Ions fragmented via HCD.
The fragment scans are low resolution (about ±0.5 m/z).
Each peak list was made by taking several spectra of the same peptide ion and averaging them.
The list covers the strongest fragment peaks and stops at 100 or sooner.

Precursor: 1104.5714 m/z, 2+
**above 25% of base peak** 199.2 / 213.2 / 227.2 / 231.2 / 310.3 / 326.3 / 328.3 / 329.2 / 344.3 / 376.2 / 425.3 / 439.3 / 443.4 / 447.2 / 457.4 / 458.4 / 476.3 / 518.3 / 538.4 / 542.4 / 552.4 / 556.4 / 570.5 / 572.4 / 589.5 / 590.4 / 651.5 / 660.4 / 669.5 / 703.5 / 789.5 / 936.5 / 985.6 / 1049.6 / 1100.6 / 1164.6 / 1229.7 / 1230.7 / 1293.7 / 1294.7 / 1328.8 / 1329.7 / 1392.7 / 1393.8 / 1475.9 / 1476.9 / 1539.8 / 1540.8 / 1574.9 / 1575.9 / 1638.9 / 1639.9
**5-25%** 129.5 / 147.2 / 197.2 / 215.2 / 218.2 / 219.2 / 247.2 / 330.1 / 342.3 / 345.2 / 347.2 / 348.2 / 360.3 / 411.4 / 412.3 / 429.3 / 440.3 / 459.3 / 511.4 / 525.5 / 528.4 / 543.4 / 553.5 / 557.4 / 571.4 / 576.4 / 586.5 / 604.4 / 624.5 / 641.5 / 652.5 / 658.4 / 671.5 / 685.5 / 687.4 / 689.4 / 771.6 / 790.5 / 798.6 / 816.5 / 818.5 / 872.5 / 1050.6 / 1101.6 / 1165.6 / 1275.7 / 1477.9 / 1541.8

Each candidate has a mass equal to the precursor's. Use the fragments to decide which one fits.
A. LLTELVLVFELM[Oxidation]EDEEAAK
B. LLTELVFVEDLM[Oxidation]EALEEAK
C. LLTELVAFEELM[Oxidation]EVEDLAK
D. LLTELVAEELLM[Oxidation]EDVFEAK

Answer: B

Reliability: 99%
Fragment assignments: 147.2: y1, 199.2: a2, 218.2: y2, 227.2: b2, 310.3: b3-H2O, 328.3: b3, 347.2: y3, 429.3: a4, 439.3: b4-H2O, 440.3: b4-H2O M+1, 457.4: b4, 458.4: b4 M+1, 476.3: y4, 525.5: y9++, 542.4: a5, 552.4: b5-H2O, 553.5: b5-H2O M+1, 570.5: b5, 572.4: y5-NH3, 589.5: y5, 641.5: a6, 651.5: b6-H2O, 652.5: b6-H2O M+1, 660.4: y6, 669.5: b6, 771.6: y7-H2O, 789.5: y7, 790.5: y7 M+1, 798.6: b7-H2O, 816.5: b7, 936.5: y8, 1049.6: y9, 1050.6: y9 M+1, 1164.6: y10, 1165.6: y10 M+1, 1275.7: y11-H2O, 1293.7: y11, 1294.7: y11 M+1, 1392.7: y12, 1393.8: y12 M+1, 1539.8: y13, 1540.8: y13 M+1, 1638.9: y14, 1639.9: y14 M+1